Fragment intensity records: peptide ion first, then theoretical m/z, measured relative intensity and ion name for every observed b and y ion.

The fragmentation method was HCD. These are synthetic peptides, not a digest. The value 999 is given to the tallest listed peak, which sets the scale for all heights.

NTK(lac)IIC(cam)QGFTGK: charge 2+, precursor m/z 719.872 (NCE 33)
  pico 642.382 intens. 27 [b5]
  pico 637.330 intens. 220 [y6]
  pico 529.298 intens. 162 [b4]
  pico 509.272 intens. 432 [y5]
  pico 452.250 intens. 151 [y4]
  pico 416.214 intens. 999 [b3]
  pico 305.182 intens. 359 [y3]
  pico 216.098 intens. 164 [b2]
  pico 204.134 intens. 247 [y2]
  pico 147.113 intens. 95 [y1]

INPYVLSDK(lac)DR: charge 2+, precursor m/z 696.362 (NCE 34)
  pico 1278.632 intens. 35 [y10]
  pico 1164.589 intens. 899 [y9]
  pico 1067.537 intens. 392 [y8]
  pico 904.473 intens. 905 [y7]
  pico 805.405 intens. 999 [y6]
  pico 692.321 intens. 604 [y5]
  pico 605.289 intens. 117 [y4]
  pico 587.319 intens. 41 [b5]
  pico 582.798 intens. 159 [y9++]
  pico 490.262 intens. 160 [y3]
  pico 488.250 intens. 38 [b4]
  pico 325.187 intens. 64 [b3]
  pico 228.134 intens. 377 [b2]
  pico 175.119 intens. 520 [y1]

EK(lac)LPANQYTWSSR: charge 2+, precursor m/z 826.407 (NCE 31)
  pico 1322.649 intens. 124 [y11]
  pico 1303.632 intens. 3 [b10]
  pico 1209.565 intens. 999 [y10]
  pico 1117.552 intens. 1 [b9]
  pico 1112.512 intens. 73 [y9]
  pico 1041.475 intens. 115 [y8]
  pico 1016.505 intens. 1 [b8]
  pico 927.432 intens. 38 [y7]
  pico 799.373 intens. 145 [y6]
  pico 761.886 intens. 3 [y12++]
  pico 725.383 intens. 1 [b6]
  pico 661.828 intens. 92 [y11++]
  pico 636.310 intens. 108 [y5]
  pico 611.340 intens. 10 [b5]
  pico 605.286 intens. 261 [y10++]
  pico 540.303 intens. 7 [b4]
  pico 535.262 intens. 77 [y4]
  pico 464.220 intens. 7 [y7++]
  pico 443.250 intens. 236 [b3]
  pico 427.224 intens. 13 [b7++]
  pico 363.195 intens. 2 [b6++]
  pico 349.183 intens. 86 [y3]
  pico 330.166 intens. 657 [b2]
  pico 262.151 intens. 31 [y2]
  pico 175.119 intens. 104 [y1]

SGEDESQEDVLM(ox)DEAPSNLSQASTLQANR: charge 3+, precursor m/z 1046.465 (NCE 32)
  pico 1651.628 intens. 73 [b15]
  pico 1580.590 intens. 44 [b14]
  pico 1557.798 intens. 74 [y15]
  pico 1486.761 intens. 217 [y14]
  pico 1451.548 intens. 9 [b13]
  pico 1389.708 intens. 36 [y13]
  pico 1336.521 intens. 50 [b12]
  pico 1302.676 intens. 74 [y12]
  pico 1189.485 intens. 202 [b11]
  pico 1188.633 intens. 162 [y11]
  pico 1076.401 intens. 160 [b10]
  pico 1075.549 intens. 706 [y10]
  pico 1031.497 intens. 67 [y19++]
  pico 988.517 intens. 379 [y9]
  pico 977.333 intens. 81 [b9]
  pico 862.306 intens. 128 [b8]
  pico 860.458 intens. 579 [y8]
  pico 843.924 intens. 32 [y16++]
  pico 789.421 intens. 495 [y7]
  pico 779.403 intens. 80 [y15++]
  pico 743.884 intens. 999 [y14++]
  pico 733.263 intens. 43 [b7]
  pico 702.389 intens. 244 [y6]
  pico 695.358 intens. 51 [y13++]
  pico 651.842 intens. 31 [y12++]
  pico 605.205 intens. 27 [b6]
  pico 601.342 intens. 223 [y5]
  pico 538.278 intens. 61 [y10++]
  pico 518.173 intens. 136 [b5]
  pico 488.258 intens. 440 [y4]
  pico 430.733 intens. 32 [y8++]
  pico 389.130 intens. 56 [b4]
  pico 360.199 intens. 535 [y3]
  pico 289.162 intens. 264 [y2]
  pico 274.103 intens. 53 [b3]
  pico 175.119 intens. 318 [y1]

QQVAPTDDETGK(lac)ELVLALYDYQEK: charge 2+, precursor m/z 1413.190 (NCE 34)
  pico 1354.725 intens. 220 [y11]
  pico 1241.641 intens. 263 [y10]
  pico 1142.573 intens. 880 [y9]
  pico 1029.489 intens. 653 [y8]
  pico 958.452 intens. 725 [y7]
  pico 845.368 intens. 999 [y6]
  pico 682.304 intens. 593 [y5]
  pico 567.277 intens. 688 [y4]
  pico 427.230 intens. 232 [b4]
  pico 404.214 intens. 249 [y3]
  pico 356.193 intens. 791 [b3]
  pico 276.155 intens. 235 [y2]
  pico 257.124 intens. 939 [b2]
  pico 147.113 intens. 236 [y1]

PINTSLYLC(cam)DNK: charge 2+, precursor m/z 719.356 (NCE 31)
  pico 1340.651 intens. 164 [y11]
  pico 1227.567 intens. 792 [y10]
  pico 1113.525 intens. 476 [y9]
  pico 1012.477 intens. 480 [y8]
  pico 925.445 intens. 345 [y7]
  pico 902.498 intens. 178 [b8]
  pico 812.361 intens. 542 [y6]
  pico 789.414 intens. 220 [b7]
  pico 670.829 intens. 37 [y11++]
  pico 649.297 intens. 523 [y5]
  pico 626.351 intens. 89 [b6]
  pico 557.266 intens. 34 [y9++]
  pico 536.213 intens. 593 [y4]
  pico 513.267 intens. 57 [b5]
  pico 426.235 intens. 365 [b4]
  pico 376.183 intens. 187 [y3]
  pico 325.187 intens. 426 [b3]
  pico 261.156 intens. 390 [y2]
  pico 211.144 intens. 999 [b2]
  pico 147.113 intens. 441 [y1]

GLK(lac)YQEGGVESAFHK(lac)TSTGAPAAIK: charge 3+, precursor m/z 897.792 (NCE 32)
  pico 1900.976 intens. 3 [y19]
  pico 1775.860 intens. 6 [b15]
  pico 1687.865 intens. 28 [y16]
  pico 1558.822 intens. 41 [y15]
  pico 1471.790 intens. 13 [y14]
  pico 1400.753 intens. 40 [y13]
  pico 1261.132 intens. 28 [y23++]
  pico 1253.685 intens. 120 [y12]
  pico 1161.074 intens. 389 [y22++]
  pico 1116.626 intens. 114 [y11]
  pico 1097.027 intens. 5 [b20++]
  pico 1079.542 intens. 101 [y21++]
  pico 1061.508 intens. 15 [b19++]
  pico 1015.513 intens. 216 [y20++]
  pico 1004.505 intens. 7 [b9]
  pico 950.992 intens. 297 [y19++]
  pico 938.957 intens. 3 [b16++]
  pico 922.481 intens. 60 [y18++]
  pico 916.510 intens. 170 [y10]
  pico 893.970 intens. 42 [y17++]
  pico 848.415 intens. 2 [b7]
  pico 844.436 intens. 78 [y16++]
  pico 815.462 intens. 87 [y9]
  pico 791.393 intens. 37 [b6]
  pico 788.376 intens. 6 [b14++]
  pico 779.915 intens. 84 [y15++]
  pico 736.399 intens. 19 [y14++]
  pico 728.430 intens. 58 [y8]
  pico 700.880 intens. 22 [y13++]
  pico 662.351 intens. 25 [b5]
  pico 627.346 intens. 127 [y12++]
  pico 570.361 intens. 33 [y6]
  pico 534.292 intens. 80 [b4]
  pico 499.324 intens. 327 [y5]
  pico 402.271 intens. 16 [y4]
  pico 371.229 intens. 999 [b3]
  pico 331.234 intens. 112 [y3]
  pico 285.684 intens. 1 [y6++]
  pico 260.197 intens. 130 [y2]
  pico 171.113 intens. 151 [b2]
  pico 147.113 intens. 133 [y1]